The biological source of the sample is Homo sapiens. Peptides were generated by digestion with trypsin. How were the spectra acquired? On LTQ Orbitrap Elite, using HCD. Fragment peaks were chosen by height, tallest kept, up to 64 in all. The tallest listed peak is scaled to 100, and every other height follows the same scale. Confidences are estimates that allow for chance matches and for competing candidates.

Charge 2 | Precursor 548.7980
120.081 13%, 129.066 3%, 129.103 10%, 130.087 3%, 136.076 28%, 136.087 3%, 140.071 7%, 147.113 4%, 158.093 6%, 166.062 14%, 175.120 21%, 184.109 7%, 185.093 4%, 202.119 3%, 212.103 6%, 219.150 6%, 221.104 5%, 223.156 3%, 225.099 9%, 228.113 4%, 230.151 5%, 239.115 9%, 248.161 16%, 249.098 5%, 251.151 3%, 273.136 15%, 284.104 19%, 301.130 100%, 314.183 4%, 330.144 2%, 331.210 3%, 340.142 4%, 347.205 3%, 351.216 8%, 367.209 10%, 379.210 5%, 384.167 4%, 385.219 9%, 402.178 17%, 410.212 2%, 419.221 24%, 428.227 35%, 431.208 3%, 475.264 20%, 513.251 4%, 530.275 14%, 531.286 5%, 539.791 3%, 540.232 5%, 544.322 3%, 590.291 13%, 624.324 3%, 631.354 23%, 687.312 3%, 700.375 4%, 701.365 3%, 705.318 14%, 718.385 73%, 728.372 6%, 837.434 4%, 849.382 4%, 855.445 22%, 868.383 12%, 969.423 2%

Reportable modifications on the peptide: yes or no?
No, none.

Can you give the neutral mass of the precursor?
From (m/z − 1.00728) × 2 we get 1095.581 Da.

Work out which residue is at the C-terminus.
Arginine (R).

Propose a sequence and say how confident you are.
AGIHSSNVGVR
Confidence: firm

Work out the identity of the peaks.
* 175.12 = y(1)
* 331.21 = y(3)
* 544.32 = y(5)
* 631.35 = y(6)
* 718.39 = y(7)
* 855.45 = y(8)
* 428.23 = y(8)²⁺
* 129.07 = b(2)
* 379.21 = b(4)
* 158.09 = y(1)-NH3
* 314.18 = y(3)-NH3
* 700.38 = y(7)-H2O
* 701.37 = y(7)-NH3
* 837.43 = y(8)-H2O
* 419.22 = y(8)-H2O²⁺
* 351.22 = a(4)
* 539.79 = precursor-H2O²⁺

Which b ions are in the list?
b2 and b4.

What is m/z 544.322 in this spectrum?
The peak at m/z 544.322 is assigned to y(5), which represents the last 5 residues (NVGVR), charge 1+.